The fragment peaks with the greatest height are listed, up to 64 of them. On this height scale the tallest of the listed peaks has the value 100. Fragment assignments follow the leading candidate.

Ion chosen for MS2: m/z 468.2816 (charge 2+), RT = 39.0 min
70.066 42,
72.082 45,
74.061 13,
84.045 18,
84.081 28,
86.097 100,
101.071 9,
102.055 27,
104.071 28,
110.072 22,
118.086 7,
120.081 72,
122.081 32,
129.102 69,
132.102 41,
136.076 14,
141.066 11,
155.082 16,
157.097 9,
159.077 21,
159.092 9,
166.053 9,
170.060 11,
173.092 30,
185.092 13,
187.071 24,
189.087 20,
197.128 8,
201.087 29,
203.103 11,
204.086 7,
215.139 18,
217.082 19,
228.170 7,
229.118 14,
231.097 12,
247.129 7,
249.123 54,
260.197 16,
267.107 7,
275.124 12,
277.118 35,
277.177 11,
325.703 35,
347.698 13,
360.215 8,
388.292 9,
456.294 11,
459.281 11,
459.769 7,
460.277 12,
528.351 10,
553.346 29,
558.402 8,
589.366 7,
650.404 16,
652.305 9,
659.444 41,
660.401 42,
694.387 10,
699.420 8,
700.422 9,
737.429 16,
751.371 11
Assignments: 72.08 V immonium | 74.06 T immonium | 84.05 E-H2O immonium | 84.08 K-NH3 immonium | 86.10 L/I immonium | 102.06 E immonium | 120.08 F immonium | 132.10 y1 | 249.12 a2 | 260.20 y2 | 277.12 b2 | 388.29 y3 | 459.28 precursor-H2O^2 | 459.77 precursor-NH3^2 | 558.40 y5 | 659.44 y6
Suggested sequence: FETAVKKL
How sure: very strong
PTMs: none | Elemental formula: C44H74N10O12 | Explained intensity: 39% | Backbone bonds with an ion: 5 of 7 | From protein: E3 SUMO-protein ligase RanBP2 (RANBP2, P49792) | Location: 2677-2684 | Precursor neutral mass: 934.549 Da

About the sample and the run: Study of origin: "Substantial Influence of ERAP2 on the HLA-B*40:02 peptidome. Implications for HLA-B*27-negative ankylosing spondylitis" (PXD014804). Organism(s): Homo sapiens. Peptides analyzed as is, no protease digest. Spectra were recorded on Q Exactive using HCD fragmentation.